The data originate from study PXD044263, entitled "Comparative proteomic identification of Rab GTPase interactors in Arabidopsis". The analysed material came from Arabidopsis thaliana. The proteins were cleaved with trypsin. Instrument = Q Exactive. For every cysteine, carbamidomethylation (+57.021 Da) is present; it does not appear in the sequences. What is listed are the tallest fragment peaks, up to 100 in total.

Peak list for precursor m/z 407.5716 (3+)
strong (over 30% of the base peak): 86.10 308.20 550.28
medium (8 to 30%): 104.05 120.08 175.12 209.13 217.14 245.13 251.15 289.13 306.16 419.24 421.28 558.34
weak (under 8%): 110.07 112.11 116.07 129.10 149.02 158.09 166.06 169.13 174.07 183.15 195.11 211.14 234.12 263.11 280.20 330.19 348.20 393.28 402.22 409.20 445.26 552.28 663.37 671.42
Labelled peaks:
175.12	y1
306.16	y2
419.24	y3
550.28	y4
663.37	y5
251.15	b2
348.20	b3
445.26	b4
558.34	b5
671.42	b6
158.09	y1-NH3
289.13	y2-NH3
402.22	y3-NH3
330.19	b3-H2O
183.15	PL-CO internal
195.11	PP internal
211.14	PL internal
217.14	IM-CO internal
245.13	IM internal
308.20	PPL internal
421.28	PPLI internal
86.10	immonium L/I
104.05	immonium M
110.07	immonium H
Possible sequences:
1. LHPPLIMLMR (confidence 99%)
Modified residues: none; Chemical formula: C56H97N15O11S2; Backbone bonds with an ion: 8 of 9; Source protein: Sterol 14-demethylase (CYP51G1, Q9SAA9); Organism: Arabidopsis thaliana; Stretches of unproven order: L1-H2